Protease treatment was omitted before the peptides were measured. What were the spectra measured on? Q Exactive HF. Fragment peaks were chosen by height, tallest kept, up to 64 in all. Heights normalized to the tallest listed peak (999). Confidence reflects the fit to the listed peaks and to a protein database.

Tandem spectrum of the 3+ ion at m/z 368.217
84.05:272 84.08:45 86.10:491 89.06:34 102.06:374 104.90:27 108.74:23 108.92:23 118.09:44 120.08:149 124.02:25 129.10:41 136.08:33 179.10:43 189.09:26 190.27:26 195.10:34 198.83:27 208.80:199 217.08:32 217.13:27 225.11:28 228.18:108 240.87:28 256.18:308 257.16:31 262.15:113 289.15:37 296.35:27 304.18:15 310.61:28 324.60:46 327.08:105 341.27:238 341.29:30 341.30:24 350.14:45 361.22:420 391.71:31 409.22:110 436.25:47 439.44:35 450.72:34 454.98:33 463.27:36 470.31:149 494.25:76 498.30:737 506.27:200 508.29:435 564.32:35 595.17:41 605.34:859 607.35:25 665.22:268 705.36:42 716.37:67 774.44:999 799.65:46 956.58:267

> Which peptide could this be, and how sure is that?
RVIEPFSRV
Reliability: high, 99%

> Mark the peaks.
84.05 [imm(E-H2O)], 86.10 [imm(L/I)], 102.06 [imm(E)], 118.09 [y1], 120.08 [imm(F)], 228.18 [a2], 256.18 [b2], 257.16 [y2-NH3], 341.27 [a3], 361.22 [y3], 470.31 [a4], 498.30 [b4], 508.29 [y4], 605.34 [y5], 716.37 [y6-H2O]

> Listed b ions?
b2 and b4.

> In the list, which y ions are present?
y1, y3, y4 and y5.

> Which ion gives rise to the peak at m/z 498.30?
The ion observed at m/z 498.30 is b4. It represents the first 4 residues (RVIE), charge 1+.